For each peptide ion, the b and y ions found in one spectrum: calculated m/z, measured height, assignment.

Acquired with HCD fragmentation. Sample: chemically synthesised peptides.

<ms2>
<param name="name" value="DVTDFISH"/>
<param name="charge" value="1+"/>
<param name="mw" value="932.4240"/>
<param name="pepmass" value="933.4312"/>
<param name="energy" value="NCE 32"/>
<mz_values>156.077 215.103 243.109 316.150 356.193 431.177 503.261 578.246</mz_values>
<intensity_values>760 340 1000 190 200 680 150 500</intensity_values>
<ann>"y(1)" "b(2)" "y(2)" "b(3)" "y(3)" "b(4)" "y(4)" "b(5)"</ann>
</ms2>

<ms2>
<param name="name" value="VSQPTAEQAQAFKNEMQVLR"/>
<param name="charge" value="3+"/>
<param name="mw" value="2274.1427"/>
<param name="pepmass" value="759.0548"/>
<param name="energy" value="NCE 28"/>
<mz_values>175.119 187.108 315.166 387.271 509.279 646.370 717.880 781.909 846.430 881.949 889.456 932.473 980.999 1017.551 1045.028 1088.544 1164.619 1235.656 1434.752</mz_values>
<intensity_values>20 30 20 20 10 30 30 60 80 80 60 90 1000 60 20 30 30 30 10</intensity_values>
<ann>"y(1)" "b(2)" "b(3)" "y(3)" "y(8)^2+" "y(5)" "y(12)^2+" "y(13)^2+" "y(14)^2+" "y(15)^2+" "y(7)" "y(16)^2+" "y(17)^2+" "y(8)" "y(18)^2+" "y(19)^2+" "y(9)" "y(10)" "y(12)"</ann>
</ms2>

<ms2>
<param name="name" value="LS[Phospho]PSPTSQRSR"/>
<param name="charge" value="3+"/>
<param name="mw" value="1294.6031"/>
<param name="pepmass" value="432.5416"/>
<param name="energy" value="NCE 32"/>
<mz_values>175.119 262.151 273.659 281.090 317.175 367.699 416.225 418.252 459.741 508.268 546.311 591.767 633.343 734.390 831.443 918.475</mz_values>
<intensity_values>60 30 10 120 30 30 860 10 790 1000 10 20 20 20 70 40</intensity_values>
<ann>"y(1)" "y(2)" "y(4)^2+" "b(2)" "y(5)^2+" "y(6)^2+" "y(7)^2+" "y(3)" "y(8)^2+" "y(9)^2+" "y(4)" "y(10)^2+" "y(5)" "y(6)" "y(7)" "y(8)"</ann>
</ms2>

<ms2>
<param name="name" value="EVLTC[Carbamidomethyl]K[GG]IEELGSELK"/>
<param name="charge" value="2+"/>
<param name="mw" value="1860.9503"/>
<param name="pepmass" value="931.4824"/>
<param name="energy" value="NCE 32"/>
<mz_values>147.113 229.118 260.197 342.202 389.239 443.250 476.271 533.293 630.346 646.377 710.361 760.885 775.420 817.427 845.419 904.462 958.503 1017.546 1087.545 1259.684 1329.672 1419.715 1520.762 1633.847</mz_values>
<intensity_values>210 680 290 210 90 130 170 550 40 440 350 380 440 230 40 1000 60 880 70 550 70 490 430 110</intensity_values>
<ann>"y(1)" "b(2)" "y(2)" "b(3)" "y(3)" "b(4)" "y(4)" "y(5)" "y(10)^2+" "y(6)" "y(11)^2+" "y(12)^2+" "y(7)" "y(13)^2+" "b(6)" "y(8)" "b(7)" "y(9)" "b(8)" "y(10)" "b(10)" "y(11)" "y(12)" "y(13)"</ann>
</ms2>

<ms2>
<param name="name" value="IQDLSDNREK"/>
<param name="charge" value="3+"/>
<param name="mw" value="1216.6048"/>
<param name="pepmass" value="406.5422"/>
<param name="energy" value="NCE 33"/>
<mz_values>147.113 242.150 273.653 276.155 331.167 357.177 374.683 431.225 432.257 488.738 546.299 552.768 661.326 748.358 861.442 976.469</mz_values>
<intensity_values>560 70 140 20 40 90 370 160 70 140 710 30 320 1000 200 90</intensity_values>
<ann>"y(1)" "b(2)" "y(4)^2+" "y(2)" "y(5)^2+" "b(3)" "y(6)^2+" "y(7)^2+" "y(3)" "y(8)^2+" "y(4)" "y(9)^2+" "y(5)" "y(6)" "y(7)" "y(8)"</ann>
</ms2>

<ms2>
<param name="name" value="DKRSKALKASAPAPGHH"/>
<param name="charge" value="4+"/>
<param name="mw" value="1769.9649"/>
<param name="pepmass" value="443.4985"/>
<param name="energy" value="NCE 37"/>
<mz_values>156.077 224.109 244.129 293.136 308.154 308.182 333.542 343.701 350.157 362.552 400.243 418.582 447.210 464.290 487.262 499.809 518.247 543.325 578.844 615.300 615.357 627.370 662.888 686.394 799.478 927.573 998.611</mz_values>
<intensity_values>750 450 10 210 50 40 20 50 230 20 80 140 1000 140 10 210 130 110 610 30 30 20 20 80 100 30 20</intensity_values>
<ann>"y(1)" "y(4)^2+" "b(2)" "y(2)" "y(6)^2+" "b(5)^2+" "b(9)^3+" "b(6)^2+" "y(3)" "b(10)^3+" "b(7)^2+" "b(12)^3+" "y(4)" "b(8)^2+" "b(4)" "b(9)^2+" "y(5)" "b(10)^2+" "b(11)^2+" "y(6)" "b(5)" "b(12)^2+" "b(13)^2+" "b(6)" "b(7)" "b(8)" "b(9)"</ann>
</ms2>

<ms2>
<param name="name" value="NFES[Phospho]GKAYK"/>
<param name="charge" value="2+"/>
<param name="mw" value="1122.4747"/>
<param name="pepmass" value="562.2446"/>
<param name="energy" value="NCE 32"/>
<mz_values>147.113 262.119 310.176 381.213 391.161 509.308 566.330 733.328 743.276 814.313 862.371 977.376 1009.439</mz_values>
<intensity_values>1000 790 570 700 310 90 420 520 60 140 460 90 120</intensity_values>
<ann>"y(1)" "b(2)" "y(2)" "y(3)" "b(3)" "y(4)" "y(5)" "y(6)" "b(6)" "b(7)" "y(7)" "b(8)" "y(8)"</ann>
</ms2>

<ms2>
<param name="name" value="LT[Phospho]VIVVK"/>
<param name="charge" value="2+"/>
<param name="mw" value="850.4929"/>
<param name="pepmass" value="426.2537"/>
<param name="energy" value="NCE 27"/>
<mz_values>147.113 246.181 295.105 345.250 394.174 458.334 557.402 738.416</mz_values>
<intensity_values>800 570 260 720 90 820 1000 200</intensity_values>
<ann>"y(1)" "y(2)" "b(2)" "y(3)" "b(3)" "y(4)" "y(5)" "y(6)"</ann>
</ms2>